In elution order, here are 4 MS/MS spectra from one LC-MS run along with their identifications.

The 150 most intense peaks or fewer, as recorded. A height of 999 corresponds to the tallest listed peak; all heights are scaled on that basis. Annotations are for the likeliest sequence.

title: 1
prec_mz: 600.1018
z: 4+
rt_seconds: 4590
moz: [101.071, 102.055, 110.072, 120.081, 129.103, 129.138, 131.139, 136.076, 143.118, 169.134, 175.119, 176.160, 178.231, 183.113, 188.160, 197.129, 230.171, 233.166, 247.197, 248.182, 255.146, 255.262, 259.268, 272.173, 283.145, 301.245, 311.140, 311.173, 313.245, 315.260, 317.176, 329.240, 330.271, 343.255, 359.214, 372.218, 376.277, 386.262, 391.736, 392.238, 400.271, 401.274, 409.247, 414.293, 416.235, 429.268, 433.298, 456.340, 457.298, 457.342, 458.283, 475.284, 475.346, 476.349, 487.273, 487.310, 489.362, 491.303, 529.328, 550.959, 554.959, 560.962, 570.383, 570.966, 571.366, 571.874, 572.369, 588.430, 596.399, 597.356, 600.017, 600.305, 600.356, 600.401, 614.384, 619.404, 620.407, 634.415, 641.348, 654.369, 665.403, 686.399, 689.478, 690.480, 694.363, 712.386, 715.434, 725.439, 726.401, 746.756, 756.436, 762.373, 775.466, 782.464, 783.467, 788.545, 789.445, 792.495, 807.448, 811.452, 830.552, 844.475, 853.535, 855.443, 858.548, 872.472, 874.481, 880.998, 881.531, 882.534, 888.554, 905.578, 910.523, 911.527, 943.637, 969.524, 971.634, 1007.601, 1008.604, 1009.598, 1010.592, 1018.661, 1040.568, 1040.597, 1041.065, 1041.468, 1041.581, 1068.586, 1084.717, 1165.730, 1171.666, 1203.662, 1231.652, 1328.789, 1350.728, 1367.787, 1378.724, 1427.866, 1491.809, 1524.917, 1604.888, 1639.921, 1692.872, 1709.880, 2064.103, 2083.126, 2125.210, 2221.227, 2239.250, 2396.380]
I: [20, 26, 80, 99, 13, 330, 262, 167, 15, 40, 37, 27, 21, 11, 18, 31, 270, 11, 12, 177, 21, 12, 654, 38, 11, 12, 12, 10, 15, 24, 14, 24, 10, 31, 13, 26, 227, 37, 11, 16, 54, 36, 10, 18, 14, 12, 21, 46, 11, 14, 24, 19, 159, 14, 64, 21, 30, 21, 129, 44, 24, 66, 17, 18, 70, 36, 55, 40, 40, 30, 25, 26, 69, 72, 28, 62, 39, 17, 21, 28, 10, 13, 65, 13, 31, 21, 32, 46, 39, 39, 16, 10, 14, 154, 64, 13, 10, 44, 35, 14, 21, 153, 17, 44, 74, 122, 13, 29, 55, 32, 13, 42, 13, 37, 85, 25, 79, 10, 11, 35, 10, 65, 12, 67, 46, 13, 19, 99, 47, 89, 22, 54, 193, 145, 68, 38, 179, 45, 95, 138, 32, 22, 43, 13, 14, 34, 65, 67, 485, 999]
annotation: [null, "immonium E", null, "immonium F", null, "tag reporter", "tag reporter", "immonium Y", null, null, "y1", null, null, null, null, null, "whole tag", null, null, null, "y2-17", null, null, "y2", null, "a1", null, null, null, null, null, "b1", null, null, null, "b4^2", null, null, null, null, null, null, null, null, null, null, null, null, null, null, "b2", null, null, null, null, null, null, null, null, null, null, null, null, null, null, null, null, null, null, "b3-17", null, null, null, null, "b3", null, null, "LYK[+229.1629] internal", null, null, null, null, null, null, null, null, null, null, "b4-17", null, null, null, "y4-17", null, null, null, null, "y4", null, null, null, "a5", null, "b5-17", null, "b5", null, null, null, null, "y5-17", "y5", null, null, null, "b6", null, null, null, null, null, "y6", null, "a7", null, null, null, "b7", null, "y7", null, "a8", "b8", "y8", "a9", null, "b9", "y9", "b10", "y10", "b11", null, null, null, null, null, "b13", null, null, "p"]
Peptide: [+229.1629]-VEREEPVYFLLYK[+229.1629]PR selected as M+1
How sure: firm, 99%
Share of listed intensity explained: 46%; Cleavages seen: 13 of 14; Neutral mass: 2396.378 Da (M+1 peak); Order not shown by the fragments: Y12-K13

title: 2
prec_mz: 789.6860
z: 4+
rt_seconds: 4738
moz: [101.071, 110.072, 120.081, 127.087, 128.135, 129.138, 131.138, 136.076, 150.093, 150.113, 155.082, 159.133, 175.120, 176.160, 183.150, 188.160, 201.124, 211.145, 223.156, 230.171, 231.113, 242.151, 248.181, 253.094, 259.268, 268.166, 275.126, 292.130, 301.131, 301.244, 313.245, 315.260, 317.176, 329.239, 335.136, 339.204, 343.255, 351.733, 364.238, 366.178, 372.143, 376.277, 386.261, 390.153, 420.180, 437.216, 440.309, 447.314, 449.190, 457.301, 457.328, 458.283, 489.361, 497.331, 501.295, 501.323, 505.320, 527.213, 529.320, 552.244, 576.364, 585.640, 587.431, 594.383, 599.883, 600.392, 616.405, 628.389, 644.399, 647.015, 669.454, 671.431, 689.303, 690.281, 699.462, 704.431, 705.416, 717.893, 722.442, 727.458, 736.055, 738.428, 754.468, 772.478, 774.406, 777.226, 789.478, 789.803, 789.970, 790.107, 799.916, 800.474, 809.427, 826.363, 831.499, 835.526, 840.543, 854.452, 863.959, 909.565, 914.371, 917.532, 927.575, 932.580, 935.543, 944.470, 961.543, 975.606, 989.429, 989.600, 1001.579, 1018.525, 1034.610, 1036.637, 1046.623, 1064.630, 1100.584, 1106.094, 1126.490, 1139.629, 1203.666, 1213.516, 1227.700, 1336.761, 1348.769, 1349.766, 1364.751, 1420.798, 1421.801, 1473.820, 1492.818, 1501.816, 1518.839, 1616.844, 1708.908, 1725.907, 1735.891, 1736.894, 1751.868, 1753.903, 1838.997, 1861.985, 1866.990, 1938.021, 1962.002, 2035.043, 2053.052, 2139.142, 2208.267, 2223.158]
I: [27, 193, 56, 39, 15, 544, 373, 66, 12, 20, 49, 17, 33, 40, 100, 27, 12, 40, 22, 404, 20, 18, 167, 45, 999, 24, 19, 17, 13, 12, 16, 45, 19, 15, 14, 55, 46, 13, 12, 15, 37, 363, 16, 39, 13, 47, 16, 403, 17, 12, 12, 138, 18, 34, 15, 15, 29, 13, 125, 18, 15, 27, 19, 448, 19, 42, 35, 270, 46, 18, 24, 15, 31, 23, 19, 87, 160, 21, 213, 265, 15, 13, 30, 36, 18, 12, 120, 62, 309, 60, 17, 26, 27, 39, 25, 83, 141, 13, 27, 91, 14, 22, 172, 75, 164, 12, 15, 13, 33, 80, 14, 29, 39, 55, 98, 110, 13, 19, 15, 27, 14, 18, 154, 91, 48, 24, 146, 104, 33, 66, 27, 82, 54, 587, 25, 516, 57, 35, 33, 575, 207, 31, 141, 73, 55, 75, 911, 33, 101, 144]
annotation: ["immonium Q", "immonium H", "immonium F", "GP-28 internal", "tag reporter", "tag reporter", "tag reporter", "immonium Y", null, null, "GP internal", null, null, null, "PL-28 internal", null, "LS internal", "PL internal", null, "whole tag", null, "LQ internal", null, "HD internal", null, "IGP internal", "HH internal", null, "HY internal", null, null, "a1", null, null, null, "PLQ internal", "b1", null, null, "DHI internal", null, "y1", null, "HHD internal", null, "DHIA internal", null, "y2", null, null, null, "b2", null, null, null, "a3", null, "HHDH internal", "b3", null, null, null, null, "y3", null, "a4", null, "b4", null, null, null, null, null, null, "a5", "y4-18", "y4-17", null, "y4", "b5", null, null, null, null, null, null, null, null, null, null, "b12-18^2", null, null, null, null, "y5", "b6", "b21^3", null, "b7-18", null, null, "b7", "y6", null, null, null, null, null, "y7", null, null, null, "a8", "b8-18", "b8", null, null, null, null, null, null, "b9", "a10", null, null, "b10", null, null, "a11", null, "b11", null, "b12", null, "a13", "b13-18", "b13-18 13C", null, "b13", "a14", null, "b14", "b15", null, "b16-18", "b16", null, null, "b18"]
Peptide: [+229.1629]-LDAVVLSHYHHDHIADIGPLQFAK[+229.1629] selected as M+1
How sure: firm, 99%
Share of listed intensity explained: 71%; Cleavages seen: 23 of 23; Neutral mass: 3154.715 Da (M+1 peak); Order not shown by the fragments: none

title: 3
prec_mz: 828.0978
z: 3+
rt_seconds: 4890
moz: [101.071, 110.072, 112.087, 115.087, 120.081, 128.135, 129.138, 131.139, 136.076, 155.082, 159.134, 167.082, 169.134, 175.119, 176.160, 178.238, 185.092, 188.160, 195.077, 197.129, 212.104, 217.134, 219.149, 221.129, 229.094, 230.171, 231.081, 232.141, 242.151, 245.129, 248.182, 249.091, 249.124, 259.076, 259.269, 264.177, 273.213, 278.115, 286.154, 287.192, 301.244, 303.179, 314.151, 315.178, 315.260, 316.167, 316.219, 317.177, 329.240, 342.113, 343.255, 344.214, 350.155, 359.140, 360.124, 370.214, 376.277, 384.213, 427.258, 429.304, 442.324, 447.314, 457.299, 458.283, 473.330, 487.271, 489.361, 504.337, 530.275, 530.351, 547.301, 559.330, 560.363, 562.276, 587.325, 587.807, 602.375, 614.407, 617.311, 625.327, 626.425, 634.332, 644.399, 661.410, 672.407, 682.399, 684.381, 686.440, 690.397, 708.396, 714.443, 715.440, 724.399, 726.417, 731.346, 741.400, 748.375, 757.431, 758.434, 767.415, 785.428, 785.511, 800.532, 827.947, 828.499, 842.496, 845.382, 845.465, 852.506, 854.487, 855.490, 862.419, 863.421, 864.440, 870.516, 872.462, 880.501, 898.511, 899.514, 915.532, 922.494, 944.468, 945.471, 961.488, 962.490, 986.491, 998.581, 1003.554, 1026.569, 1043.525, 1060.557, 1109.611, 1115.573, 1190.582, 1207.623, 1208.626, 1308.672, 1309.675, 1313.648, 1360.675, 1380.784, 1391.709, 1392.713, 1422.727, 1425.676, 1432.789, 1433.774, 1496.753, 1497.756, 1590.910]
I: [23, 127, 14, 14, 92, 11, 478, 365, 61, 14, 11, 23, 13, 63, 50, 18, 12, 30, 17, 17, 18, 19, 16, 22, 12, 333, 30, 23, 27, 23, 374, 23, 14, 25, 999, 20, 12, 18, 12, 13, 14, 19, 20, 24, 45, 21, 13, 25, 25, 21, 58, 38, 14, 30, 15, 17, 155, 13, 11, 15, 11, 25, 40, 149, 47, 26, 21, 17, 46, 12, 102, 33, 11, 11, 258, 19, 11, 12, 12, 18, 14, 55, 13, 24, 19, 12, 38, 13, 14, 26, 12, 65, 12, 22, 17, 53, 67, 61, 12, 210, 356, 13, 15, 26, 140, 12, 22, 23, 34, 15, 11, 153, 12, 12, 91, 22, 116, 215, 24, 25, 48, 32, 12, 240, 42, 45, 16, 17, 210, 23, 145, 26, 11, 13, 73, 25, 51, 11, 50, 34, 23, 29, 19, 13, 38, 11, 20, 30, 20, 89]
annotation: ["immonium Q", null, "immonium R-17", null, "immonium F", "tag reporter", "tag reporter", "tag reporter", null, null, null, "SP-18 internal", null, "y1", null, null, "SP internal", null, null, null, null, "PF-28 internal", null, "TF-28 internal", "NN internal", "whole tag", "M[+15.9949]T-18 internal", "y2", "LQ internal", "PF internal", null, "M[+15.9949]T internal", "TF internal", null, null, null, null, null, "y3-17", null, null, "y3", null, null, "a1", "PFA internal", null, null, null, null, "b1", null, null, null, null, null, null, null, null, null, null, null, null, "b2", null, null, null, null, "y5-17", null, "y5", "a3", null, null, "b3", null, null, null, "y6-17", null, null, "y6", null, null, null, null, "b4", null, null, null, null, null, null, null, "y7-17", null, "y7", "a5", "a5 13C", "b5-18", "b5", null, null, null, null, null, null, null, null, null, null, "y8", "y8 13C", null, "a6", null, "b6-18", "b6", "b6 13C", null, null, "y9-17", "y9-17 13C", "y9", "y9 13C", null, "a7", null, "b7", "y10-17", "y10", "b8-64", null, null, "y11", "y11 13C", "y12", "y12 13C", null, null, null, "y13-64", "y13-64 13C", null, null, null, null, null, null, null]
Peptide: [+229.1629]-IDEPTLQM[+15.9949]TFVVNNSPFAGR selected as M+1
How sure: firm, 99%
Share of listed intensity explained: 56%; Cleavages seen: 18 of 19; Neutral mass: 2481.272 Da (M+1 peak); Order not shown by the fragments: P16-F17

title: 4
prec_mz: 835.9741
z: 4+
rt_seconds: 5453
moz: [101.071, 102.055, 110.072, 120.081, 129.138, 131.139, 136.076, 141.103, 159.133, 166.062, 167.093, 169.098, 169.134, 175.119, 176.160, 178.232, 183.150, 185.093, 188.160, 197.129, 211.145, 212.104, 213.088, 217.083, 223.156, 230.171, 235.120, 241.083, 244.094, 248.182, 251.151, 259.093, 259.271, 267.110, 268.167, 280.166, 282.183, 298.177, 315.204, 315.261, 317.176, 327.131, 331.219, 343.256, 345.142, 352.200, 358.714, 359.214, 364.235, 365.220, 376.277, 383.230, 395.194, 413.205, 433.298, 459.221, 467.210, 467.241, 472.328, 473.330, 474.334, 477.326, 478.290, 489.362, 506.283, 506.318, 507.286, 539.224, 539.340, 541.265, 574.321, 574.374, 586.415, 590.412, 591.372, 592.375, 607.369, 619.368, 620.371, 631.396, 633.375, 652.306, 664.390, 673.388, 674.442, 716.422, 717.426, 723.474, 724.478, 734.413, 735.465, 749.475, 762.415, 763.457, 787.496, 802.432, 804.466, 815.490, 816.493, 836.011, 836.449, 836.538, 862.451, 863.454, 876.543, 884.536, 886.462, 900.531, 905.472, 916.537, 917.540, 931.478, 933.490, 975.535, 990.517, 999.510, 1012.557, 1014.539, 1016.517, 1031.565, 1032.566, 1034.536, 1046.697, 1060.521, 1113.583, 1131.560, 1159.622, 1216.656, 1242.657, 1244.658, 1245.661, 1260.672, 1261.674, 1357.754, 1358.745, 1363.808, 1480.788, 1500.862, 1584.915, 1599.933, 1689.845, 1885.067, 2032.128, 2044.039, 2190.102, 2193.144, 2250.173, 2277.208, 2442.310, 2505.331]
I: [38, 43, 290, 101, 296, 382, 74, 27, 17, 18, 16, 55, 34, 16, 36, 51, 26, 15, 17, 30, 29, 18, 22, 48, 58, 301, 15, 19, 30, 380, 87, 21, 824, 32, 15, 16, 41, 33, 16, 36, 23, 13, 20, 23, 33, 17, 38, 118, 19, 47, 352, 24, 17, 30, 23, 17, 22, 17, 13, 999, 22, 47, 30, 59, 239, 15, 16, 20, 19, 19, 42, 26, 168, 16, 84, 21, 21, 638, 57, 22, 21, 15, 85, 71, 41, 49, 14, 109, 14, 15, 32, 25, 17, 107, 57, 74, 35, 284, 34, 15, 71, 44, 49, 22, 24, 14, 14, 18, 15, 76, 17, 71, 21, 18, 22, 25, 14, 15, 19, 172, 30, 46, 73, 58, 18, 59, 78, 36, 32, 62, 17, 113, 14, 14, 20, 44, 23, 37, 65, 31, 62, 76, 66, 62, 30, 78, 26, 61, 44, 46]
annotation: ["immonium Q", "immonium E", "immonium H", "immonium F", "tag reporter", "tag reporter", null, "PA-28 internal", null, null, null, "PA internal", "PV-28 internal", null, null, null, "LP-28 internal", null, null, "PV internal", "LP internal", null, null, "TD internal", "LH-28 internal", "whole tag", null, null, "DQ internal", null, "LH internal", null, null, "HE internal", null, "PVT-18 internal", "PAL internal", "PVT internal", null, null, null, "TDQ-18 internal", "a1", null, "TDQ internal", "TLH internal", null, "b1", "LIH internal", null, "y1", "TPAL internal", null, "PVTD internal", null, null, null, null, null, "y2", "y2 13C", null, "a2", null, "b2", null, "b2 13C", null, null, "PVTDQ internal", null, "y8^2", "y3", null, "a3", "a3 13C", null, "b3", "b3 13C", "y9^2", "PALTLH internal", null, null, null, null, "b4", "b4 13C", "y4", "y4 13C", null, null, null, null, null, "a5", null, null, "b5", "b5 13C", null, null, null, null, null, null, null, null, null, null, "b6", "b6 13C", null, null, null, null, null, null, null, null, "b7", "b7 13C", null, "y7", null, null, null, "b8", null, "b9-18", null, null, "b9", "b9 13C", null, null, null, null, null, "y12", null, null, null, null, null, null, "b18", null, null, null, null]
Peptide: [+229.1629]-EFLPVTDQTPALTLHEGNTPLIHLPK[+229.1629] selected as M+1
How sure: firm, 99%
Share of listed intensity explained: 61%; Cleavages seen: 17 of 25; Neutral mass: 3339.867 Da (M+1 peak); Order not shown by the fragments: P10-L14, H15-G17, P20-I22

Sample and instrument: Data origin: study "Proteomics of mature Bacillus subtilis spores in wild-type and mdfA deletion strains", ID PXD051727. The analysed material came from Bacillus subtilis PY79. Sample conditions: strain: PY79; material: mature spores; extract: high pH reversed-phase peptide fraction; fraction: 6. Proteolysis was carried out with trypsin. These spectra were measured on Orbitrap Fusion.